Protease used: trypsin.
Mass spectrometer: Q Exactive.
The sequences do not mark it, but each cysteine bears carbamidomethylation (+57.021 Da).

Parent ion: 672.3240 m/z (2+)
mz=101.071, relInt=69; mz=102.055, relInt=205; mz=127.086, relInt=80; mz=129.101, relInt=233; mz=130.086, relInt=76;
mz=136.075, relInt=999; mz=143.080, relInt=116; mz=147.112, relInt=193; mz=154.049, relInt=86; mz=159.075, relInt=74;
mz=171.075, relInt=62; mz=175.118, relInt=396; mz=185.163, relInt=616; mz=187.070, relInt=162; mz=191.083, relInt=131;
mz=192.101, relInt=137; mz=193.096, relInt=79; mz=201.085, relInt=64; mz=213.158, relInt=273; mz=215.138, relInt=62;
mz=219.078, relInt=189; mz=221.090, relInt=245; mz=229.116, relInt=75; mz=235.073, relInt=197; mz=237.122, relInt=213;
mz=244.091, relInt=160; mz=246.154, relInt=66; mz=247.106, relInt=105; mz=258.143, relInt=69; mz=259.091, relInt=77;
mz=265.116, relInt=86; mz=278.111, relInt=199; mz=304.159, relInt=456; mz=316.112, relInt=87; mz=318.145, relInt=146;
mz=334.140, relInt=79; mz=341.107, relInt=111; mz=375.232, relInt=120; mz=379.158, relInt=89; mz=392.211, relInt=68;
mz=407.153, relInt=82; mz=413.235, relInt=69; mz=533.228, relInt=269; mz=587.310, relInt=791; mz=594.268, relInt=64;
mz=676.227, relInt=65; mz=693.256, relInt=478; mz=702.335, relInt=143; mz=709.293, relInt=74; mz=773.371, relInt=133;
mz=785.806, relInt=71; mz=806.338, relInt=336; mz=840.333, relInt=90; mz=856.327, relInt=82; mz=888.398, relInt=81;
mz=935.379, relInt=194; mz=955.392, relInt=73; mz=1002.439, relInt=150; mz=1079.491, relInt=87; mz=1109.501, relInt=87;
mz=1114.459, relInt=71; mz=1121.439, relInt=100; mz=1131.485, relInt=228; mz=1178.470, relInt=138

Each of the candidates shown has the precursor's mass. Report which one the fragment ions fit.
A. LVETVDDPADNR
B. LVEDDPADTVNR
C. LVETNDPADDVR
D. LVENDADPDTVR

D
Number of matched b and y ions: 4 for A, 4 for B, 4 for C and 9 for D.

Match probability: 99%
Assignments: 175.118 [y1 +R]; 375.232 [y3 +TV]; 587.310 [y5 +PD]; 702.335 [y6 +D]; 773.371 [y7 +A]; 888.398 [y8 +D]; 1002.439 [y9 +N]; 1131.485 [y10 +E]; 213.158 [b2 +LV]; 1114.459 [y10-NH3]; 185.163 [a2]; 102.055 [E immonium]
Likely co-fragmented peptide: SM[Oxidation]VAVMDSDSTGK (2+, m/z 672.29): 147.112 [y1]; 235.073 [b2]; 334.140 [b3]; 392.211 [y4]; 594.268 [y6]; 709.293 [y7]; 840.333 [y8]; 1109.501 [y11]